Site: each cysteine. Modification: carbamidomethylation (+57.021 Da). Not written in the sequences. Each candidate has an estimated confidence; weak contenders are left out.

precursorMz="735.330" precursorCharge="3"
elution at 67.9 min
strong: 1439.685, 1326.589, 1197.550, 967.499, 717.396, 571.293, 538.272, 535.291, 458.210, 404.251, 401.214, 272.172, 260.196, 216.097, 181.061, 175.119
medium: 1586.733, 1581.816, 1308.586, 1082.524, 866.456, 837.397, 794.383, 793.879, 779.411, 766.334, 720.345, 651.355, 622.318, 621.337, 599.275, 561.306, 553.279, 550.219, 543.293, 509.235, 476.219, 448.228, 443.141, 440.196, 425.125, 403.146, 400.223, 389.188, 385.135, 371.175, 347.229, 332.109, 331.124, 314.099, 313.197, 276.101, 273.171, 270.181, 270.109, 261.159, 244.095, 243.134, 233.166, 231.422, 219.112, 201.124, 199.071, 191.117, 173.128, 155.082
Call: SQDDTAFLEDDTSQIHEPR
Est. probability: 99%
Competing matches: -
Modified residues: none
Formula: C91H138N26O38
Bond coverage: 15 of 18
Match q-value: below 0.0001
Neutral mass: 2202.968 Da
Matched peaks: 272.172 is y2, 216.097 is b2, 1326.589 is y11, 538.272 is y4, 1197.550 is y10, 1439.685 is y12, 401.214 is y3, 967.499 is y8, 175.119 is y1, 403.146 is internal DDTA, 1082.524 is y9, 233.166 is internal FL-CO, 866.456 is y7, 651.355 is y5, 199.071 is b2-NH3, 332.109 is internal DDT, 314.099 is b3-NH3, 1586.733 is y13, 331.124 is b3, 243.134 is internal LE, 261.159 is internal FL, 720.345 is y12 2+, 779.411 is y6, 794.383 is y13 2+ isotope, 599.275 is y10 2+, 1308.586 is y11-H2O, 219.112 is internal AF, 244.095 is internal QD, 793.879 is y13 2+, 191.117 is internal AF-CO

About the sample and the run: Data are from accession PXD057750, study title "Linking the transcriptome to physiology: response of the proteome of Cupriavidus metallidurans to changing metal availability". The material is from Cupriavidus metallidurans CH34. Sample details: medium: Tris-buffered mineral salt medium with sodium gluconate. Protease for the digest: trypsin. Data were collected with HCD fragmentation on Orbitrap Exploris 480.